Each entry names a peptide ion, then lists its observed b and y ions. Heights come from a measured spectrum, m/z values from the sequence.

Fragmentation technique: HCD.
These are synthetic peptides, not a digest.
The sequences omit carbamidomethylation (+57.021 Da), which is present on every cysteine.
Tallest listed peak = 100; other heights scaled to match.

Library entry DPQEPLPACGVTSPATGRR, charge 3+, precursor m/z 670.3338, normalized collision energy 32
Peak: 770.4067, Intensity: 100 (y15^2);
Peak: 665.3383, Intensity: 39 (y13^2);
Peak: 834.9279, Intensity: 17 (y16^2);
Peak: 470.1881, Intensity: 9 (b4);
Peak: 341.1456, Intensity: 9 (b3);
Peak: 898.9572, Intensity: 5 (y17^2);
Peak: 213.0870, Intensity: 4 (b2);
Peak: 721.8802, Intensity: 4 (y14^2);
Peak: 175.1190, Intensity: 4 (y1);
Peak: 581.2933, Intensity: 3 (y11^2);
Peak: 501.2780, Intensity: 2 (y10^2);
Peak: 845.4588, Intensity: 2 (y8);
Peak: 1001.5486, Intensity: 1 (y10);
Peak: 616.8118, Intensity: 1 (y12^2);
Peak: 1329.6692, Intensity: 1 (y13);
Peak: 372.7092, Intensity: 1 (y7^2);
Peak: 744.4111, Intensity: 1 (y7);
Peak: 567.2409, Intensity: 1 (b5);
Peak: 423.2330, Intensity: 1 (y8^2);
Peak: 329.1932, Intensity: 1 (y6^2);
Peak: 472.7672, Intensity: 1 (y9^2)

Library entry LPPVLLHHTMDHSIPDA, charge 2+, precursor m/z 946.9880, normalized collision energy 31
Peak: 302.1347, Intensity: 100 (y3);
Peak: 739.8823, Intensity: 85 (b13^2);
Peak: 211.1441, Intensity: 34 (b2);
Peak: 520.3494, Intensity: 30 (b5);
Peak: 696.3663, Intensity: 28 (b12^2);
Peak: 1682.8319, Intensity: 27 (y15);
Peak: 407.2653, Intensity: 26 (b4);
Peak: 1254.6664, Intensity: 25 (b11);
Peak: 796.4243, Intensity: 22 (b14^2);
Peak: 890.4460, Intensity: 21 (y16^2);
Peak: 1478.7573, Intensity: 18 (b13);
Peak: 770.4923, Intensity: 16 (b7);
Peak: 1591.8413, Intensity: 15 (b14);
Peak: 633.4334, Intensity: 15 (b6);
Peak: 1260.5426, Intensity: 13 (y11);
Peak: 1123.4836, Intensity: 11 (y10);
Peak: 907.5512, Intensity: 10 (b8);
Peak: 1373.6267, Intensity: 10 (y12);
Peak: 415.2187, Intensity: 8 (y4);
Peak: 1391.7252, Intensity: 8 (b12);
Peak: 639.3097, Intensity: 7 (y6);
Peak: 902.4642, Intensity: 7 (b16^2);
Peak: 308.1969, Intensity: 7 (b3);
Peak: 1486.7107, Intensity: 6 (y13);
Peak: 1139.6394, Intensity: 6 (b10);
Peak: 205.0819, Intensity: 6 (y2);
Peak: 627.8368, Intensity: 4 (b11^2);
Peak: 841.9196, Intensity: 3 (y15^2);
Peak: 844.9507, Intensity: 2 (b15^2);
Peak: 986.4247, Intensity: 2 (y9)

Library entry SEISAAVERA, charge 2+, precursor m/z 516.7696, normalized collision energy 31
Peak: 703.3734, Intensity: 100 (y7);
Peak: 217.0819, Intensity: 60 (b2);
Peak: 816.4574, Intensity: 39 (y8);
Peak: 545.3042, Intensity: 34 (y5);
Peak: 616.3413, Intensity: 33 (y6);
Peak: 474.2671, Intensity: 16 (y4);
Peak: 330.1660, Intensity: 7 (b3);
Peak: 375.1987, Intensity: 6 (y3);
Peak: 246.1561, Intensity: 5 (y2);
Peak: 417.1980, Intensity: 3 (b4);
Peak: 408.7323, Intensity: 1 (y8^2)

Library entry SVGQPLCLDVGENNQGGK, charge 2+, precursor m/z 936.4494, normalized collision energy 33
Peak: 803.3642, Intensity: 100 (y8);
Peak: 187.1077, Intensity: 96 (b2);
Peak: 1500.7111, Intensity: 77 (y14);
Peak: 261.1557, Intensity: 74 (y3);
Peak: 750.8592, Intensity: 73 (y14^2);
Peak: 1017.4596, Intensity: 62 (y10);
Peak: 902.4326, Intensity: 53 (y9);
Peak: 1290.5743, Intensity: 51 (y12);
Peak: 1130.5437, Intensity: 45 (y11);
Peak: 372.1878, Intensity: 33 (b4);
Peak: 617.3002, Intensity: 31 (y6);
Peak: 503.2572, Intensity: 15 (y5);
Peak: 244.1292, Intensity: 15 (b3);
Peak: 746.3428, Intensity: 14 (y7);
Peak: 1483.6846, Intensity: 14 (b14);
Peak: 742.3552, Intensity: 13 (b7);
Peak: 1403.6583, Intensity: 12 (y13);
Peak: 389.2143, Intensity: 10 (y4);
Peak: 204.1343, Intensity: 6 (y2);
Peak: 645.7908, Intensity: 5 (y12^2);
Peak: 469.2405, Intensity: 4 (b5);
Peak: 147.1128, Intensity: 4 (y1);
Peak: 970.4662, Intensity: 3 (b9);
Peak: 855.4393, Intensity: 2 (b8);
Peak: 1069.5347, Intensity: 1 (b10);
Peak: 702.3328, Intensity: 1 (y13^2);
Peak: 814.8885, Intensity: 1 (y15^2);
Peak: 843.3992, Intensity: 1 (y16^2);
Peak: 1685.7911, Intensity: 1 (y16)

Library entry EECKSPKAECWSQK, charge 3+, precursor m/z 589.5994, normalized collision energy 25
Peak: 754.8528, Intensity: 100 (y12^2);
Peak: 610.7900, Intensity: 70 (y10^2);
Peak: 674.8375, Intensity: 34 (y11^2);
Peak: 908.3931, Intensity: 30 (y7);
Peak: 567.2740, Intensity: 29 (y9^2);
Peak: 147.1128, Intensity: 25 (y1);
Peak: 708.3134, Intensity: 25 (y5);
Peak: 259.0925, Intensity: 23 (b2);
Peak: 837.3560, Intensity: 22 (y6);
Peak: 810.8427, Intensity: 19 (b13^2);
Peak: 454.7002, Intensity: 15 (y7^2);
Peak: 548.2827, Intensity: 12 (y4);
Peak: 530.2424, Intensity: 10 (b9^2);
Peak: 465.7211, Intensity: 10 (b8^2);
Peak: 746.8134, Intensity: 9 (b12^2);
Peak: 419.1231, Intensity: 9 (b3);
Peak: 819.3741, Intensity: 8 (y13^2);
Peak: 362.2034, Intensity: 8 (y3);
Peak: 859.3978, Intensity: 7 (b7);
Peak: 275.1714, Intensity: 7 (y2);
Peak: 518.7477, Intensity: 7 (y8^2);
Peak: 634.2501, Intensity: 6 (b5);
Peak: 430.2025, Intensity: 5 (b7^2);
Peak: 703.2974, Intensity: 4 (b11^2);
Peak: 610.2578, Intensity: 4 (b10^2);
Peak: 354.6603, Intensity: 3 (y5^2);
Peak: 547.2181, Intensity: 3 (b4);
Peak: 1133.5408, Intensity: 3 (y9);
Peak: 731.3029, Intensity: 2 (b6);
Peak: 1220.5729, Intensity: 2 (y10);
Peak: 1036.4880, Intensity: 1 (y8);
Peak: 419.1816, Intensity: 1 (y6^2)

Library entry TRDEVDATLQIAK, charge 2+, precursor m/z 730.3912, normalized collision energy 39
Peak: 716.3210, Intensity: 100 (b6);
Peak: 888.4058, Intensity: 92 (b8);
Peak: 1129.5483, Intensity: 76 (b10);
Peak: 147.1128, Intensity: 72 (y1);
Peak: 1001.4898, Intensity: 58 (b9);
Peak: 218.1499, Intensity: 57 (y2);
Peak: 787.3581, Intensity: 41 (b7);
Peak: 331.2340, Intensity: 22 (y3);
Peak: 502.2256, Intensity: 19 (b4);
Peak: 601.2940, Intensity: 11 (b5);
Peak: 373.1830, Intensity: 7 (b3);
Peak: 444.7065, Intensity: 6 (b8^2);
Peak: 258.1561, Intensity: 5 (b2)

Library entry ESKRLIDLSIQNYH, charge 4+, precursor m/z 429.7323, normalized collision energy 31
Peak: 156.0768, Intensity: 100 (y1);
Peak: 433.1830, Intensity: 29 (y3);
Peak: 319.1401, Intensity: 26 (y2);
Peak: 521.7982, Intensity: 20 (b9^2);
Peak: 561.2416, Intensity: 17 (y4);
Peak: 421.7402, Intensity: 16 (b7^2);
Peak: 478.2822, Intensity: 8 (b8^2);
Peak: 842.4730, Intensity: 7 (b7);
Peak: 1042.5891, Intensity: 6 (b9);
Peak: 727.4461, Intensity: 5 (b6);
Peak: 173.0921, Intensity: 4 (b3^2);
Peak: 614.3621, Intensity: 3 (b5);
Peak: 281.1244, Intensity: 3 (y4^2);
Peak: 674.3256, Intensity: 3 (y5);
Peak: 578.3402, Intensity: 3 (b10^2);
Peak: 955.5571, Intensity: 2 (b8);
Peak: 217.0819, Intensity: 2 (b2);
Peak: 364.2267, Intensity: 2 (b6^2);
Peak: 348.2012, Intensity: 1 (b9^3)

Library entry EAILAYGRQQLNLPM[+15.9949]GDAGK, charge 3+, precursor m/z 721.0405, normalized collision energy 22
Peak: 867.9332, Intensity: 100 (y16^2);
Peak: 924.4753, Intensity: 90 (y17^2);
Peak: 832.4147, Intensity: 90 (y15^2);
Peak: 691.3079, Intensity: 66 (y7);
Peak: 750.8830, Intensity: 47 (y14^2);
Peak: 314.1711, Intensity: 40 (b3);
Peak: 201.0870, Intensity: 33 (b2);
Peak: 918.4349, Intensity: 20 (y9);
Peak: 346.1576, Intensity: 18 (y7^2);
Peak: 735.9068, Intensity: 16 (b13^2);
Peak: 804.3920, Intensity: 15 (y8);
Peak: 498.2922, Intensity: 15 (b5);
Peak: 427.2551, Intensity: 13 (b4);
Peak: 679.3647, Intensity: 12 (b12^2);
Peak: 981.0173, Intensity: 12 (y18^2);
Peak: 1031.5190, Intensity: 11 (y10);
Peak: 622.3433, Intensity: 11 (b11^2);
Peak: 565.8013, Intensity: 9 (b10^2)